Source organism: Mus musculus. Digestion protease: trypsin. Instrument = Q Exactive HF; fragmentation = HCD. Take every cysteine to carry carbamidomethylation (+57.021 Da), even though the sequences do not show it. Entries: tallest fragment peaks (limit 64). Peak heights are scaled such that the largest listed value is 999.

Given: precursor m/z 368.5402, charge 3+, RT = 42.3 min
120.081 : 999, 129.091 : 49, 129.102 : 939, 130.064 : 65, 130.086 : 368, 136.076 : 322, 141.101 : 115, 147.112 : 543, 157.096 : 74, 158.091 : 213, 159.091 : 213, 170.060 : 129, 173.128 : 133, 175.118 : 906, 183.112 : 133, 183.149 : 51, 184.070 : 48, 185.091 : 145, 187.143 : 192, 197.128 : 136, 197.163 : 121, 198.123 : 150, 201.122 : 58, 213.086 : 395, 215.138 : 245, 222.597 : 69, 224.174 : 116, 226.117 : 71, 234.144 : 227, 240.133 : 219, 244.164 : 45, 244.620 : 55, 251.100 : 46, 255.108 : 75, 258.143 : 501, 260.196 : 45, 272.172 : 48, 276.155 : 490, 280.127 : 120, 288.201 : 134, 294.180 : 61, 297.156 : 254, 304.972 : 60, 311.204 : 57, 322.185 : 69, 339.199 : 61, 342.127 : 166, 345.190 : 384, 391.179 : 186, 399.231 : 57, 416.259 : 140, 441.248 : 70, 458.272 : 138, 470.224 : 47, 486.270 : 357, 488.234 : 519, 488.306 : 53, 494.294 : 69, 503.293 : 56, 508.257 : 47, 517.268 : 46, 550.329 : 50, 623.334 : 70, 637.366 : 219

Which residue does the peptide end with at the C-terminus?
K (lysine).

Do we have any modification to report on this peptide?
The answer is no.

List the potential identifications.
KIFNIPDEK, high

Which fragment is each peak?
120.081  immonium F
129.102  y1-H2O
130.086  y1-NH3
147.112  y1
224.174  b2-H2O
244.620  y4^2
258.143  y2-H2O
276.155  y2
342.127  int(PDE)
391.179  y3
470.224  y4-H2O
486.270  b4-NH3
488.234  y4
503.293  b4

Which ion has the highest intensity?
It is immonium F at m/z 120.081: the immonium ion of phenylalanine.

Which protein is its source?
Ubiquitin carboxyl-terminal hydrolase 15 (Usp15, Q8R5H1), residues 167 to 175.

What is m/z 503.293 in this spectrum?
The ion b4 accounts for m/z 503.293: the first 4 residues (KIFN), charge 1+.